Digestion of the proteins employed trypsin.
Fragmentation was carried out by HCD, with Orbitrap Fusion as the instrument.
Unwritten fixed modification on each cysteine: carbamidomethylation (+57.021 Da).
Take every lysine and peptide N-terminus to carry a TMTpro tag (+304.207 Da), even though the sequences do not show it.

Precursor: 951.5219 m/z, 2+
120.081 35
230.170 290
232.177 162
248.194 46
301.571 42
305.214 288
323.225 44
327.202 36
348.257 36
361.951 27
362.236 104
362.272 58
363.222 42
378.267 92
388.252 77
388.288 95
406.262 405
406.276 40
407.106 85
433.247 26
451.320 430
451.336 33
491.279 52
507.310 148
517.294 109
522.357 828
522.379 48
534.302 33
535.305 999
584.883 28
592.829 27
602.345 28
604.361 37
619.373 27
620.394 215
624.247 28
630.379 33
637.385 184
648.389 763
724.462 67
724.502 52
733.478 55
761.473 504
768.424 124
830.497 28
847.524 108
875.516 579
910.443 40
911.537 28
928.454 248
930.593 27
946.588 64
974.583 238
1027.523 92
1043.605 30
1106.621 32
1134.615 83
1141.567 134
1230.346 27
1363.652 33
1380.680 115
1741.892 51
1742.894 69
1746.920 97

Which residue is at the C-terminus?
Lysine, written K.

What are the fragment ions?
- 451.320: y1 +K
- 522.357: y2 +A
- 637.385: y3 +D
- 768.424: y4 +M
- 928.454: y5 +C
- 1027.523: y6 +V
- 1141.567: y7 +N
- 406.262: b1 +T
- 535.305: b2 +E
- 648.389: b3 +L
- 761.473: b4 +L
- 875.516: b5 +N
- 974.583: b6 +V
- 1134.615: b7 +C
- 1380.680: b9 +MD
- 619.373: y3-18
- 910.443: y5-18
- 517.294: b2-18
- 630.379: b3-18
- 1363.652: b9-17
- 378.267: a1
- 507.310: a2
- 620.394: a3
- 733.478: a4
- 847.524: a5
- 946.588: a6
- 1106.621: a7
- 327.202: internal LNV
- 407.106: internal CMD
- 305.214: cleaved tag

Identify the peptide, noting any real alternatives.
TELLNVCMDAK (near certain, 99%)

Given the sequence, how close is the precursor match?
Using the theoretical m/z of 951.5197, one obtains an error of +2.4 ppm.

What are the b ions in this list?
b1, b2, b3, b4, b5, b6, b7 and b9.

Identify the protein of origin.
Folate receptor 1 (Adult), isoform CRA_b (Folr1, A6I6X2), residues 29 to 39.

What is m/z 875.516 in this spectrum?
The peak at m/z 875.516 is assigned to b5, which represents the first 5 residues (TELLN), charge 1+.